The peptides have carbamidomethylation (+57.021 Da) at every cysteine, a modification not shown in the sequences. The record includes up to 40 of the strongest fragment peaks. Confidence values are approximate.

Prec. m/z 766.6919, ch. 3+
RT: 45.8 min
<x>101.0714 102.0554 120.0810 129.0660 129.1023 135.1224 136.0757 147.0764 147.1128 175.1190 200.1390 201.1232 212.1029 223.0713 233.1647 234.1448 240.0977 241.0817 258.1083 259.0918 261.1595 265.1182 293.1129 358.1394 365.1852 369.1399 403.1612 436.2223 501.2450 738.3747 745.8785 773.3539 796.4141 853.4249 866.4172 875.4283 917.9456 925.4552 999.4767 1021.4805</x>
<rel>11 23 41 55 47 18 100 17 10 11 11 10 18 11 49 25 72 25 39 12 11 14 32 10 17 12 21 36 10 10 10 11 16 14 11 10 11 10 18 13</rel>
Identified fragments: 136.08: immonium Y, 240.10: b2-18, 129.10: y1-18, 258.11: b2, 436.22: y4, 293.11: internal-YE, 241.08: b2-17, 234.14: y2, 102.06: a1, 403.16: b3-18, 365.19: y3, 265.12: internal-YE-28, 259.09: internal-EE, 200.14: internal-AK, 101.07: immonium Q, 866.42: y15-17^2+, 147.11: y1, 745.88: y13^2+
Proposed sequence: EQYEEEQEAKAELQR[Deamidated]AMSK (prob. 0.40) / another sequence or form (prob. 0.60)
Neutral mass: 2297.054 Da

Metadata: Sample: Mus musculus. Recorded for this sample: treatment: pulsed SILAC heavy lysine diet. Proteolysis: trypsin. Fragmentation | HCD.